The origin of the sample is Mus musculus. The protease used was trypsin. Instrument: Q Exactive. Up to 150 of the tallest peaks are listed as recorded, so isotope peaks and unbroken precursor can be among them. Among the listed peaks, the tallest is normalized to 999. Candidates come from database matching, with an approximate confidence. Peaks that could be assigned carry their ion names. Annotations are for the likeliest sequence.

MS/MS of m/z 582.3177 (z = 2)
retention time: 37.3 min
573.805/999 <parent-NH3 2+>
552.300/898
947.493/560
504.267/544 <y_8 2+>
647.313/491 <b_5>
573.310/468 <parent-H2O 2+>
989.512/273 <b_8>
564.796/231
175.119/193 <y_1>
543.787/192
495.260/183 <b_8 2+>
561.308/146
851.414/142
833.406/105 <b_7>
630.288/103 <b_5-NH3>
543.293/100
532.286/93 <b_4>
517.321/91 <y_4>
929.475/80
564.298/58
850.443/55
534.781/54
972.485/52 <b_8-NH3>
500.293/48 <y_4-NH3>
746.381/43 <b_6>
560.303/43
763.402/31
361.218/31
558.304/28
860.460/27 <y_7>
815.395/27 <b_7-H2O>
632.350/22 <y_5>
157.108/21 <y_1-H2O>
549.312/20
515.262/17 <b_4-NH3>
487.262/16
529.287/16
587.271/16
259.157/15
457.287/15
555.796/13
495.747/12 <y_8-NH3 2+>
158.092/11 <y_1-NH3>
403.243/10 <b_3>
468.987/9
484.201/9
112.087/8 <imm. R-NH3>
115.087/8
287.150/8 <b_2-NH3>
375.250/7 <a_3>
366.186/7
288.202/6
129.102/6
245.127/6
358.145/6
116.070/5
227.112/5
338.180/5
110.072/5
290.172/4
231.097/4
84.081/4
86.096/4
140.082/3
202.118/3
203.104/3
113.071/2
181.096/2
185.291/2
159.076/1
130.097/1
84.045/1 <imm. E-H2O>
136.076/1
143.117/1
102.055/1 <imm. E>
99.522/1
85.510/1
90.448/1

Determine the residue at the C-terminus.
Arginine, i.e. R.

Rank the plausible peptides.
RFVEDVSRR
Probability: 99%

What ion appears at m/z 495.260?
At m/z 495.260 the ion is b_8 2+, which denotes the first 8 residues (RFVEDVSR), charge 2+.

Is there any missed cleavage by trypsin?
2 missed: after R1 and R8.

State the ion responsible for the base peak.
Identity of m/z 573.805: parent-NH3 2+ - the whole peptide after loss of ammonia.

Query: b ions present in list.
b3, b4, b5, b6, b7 and b8.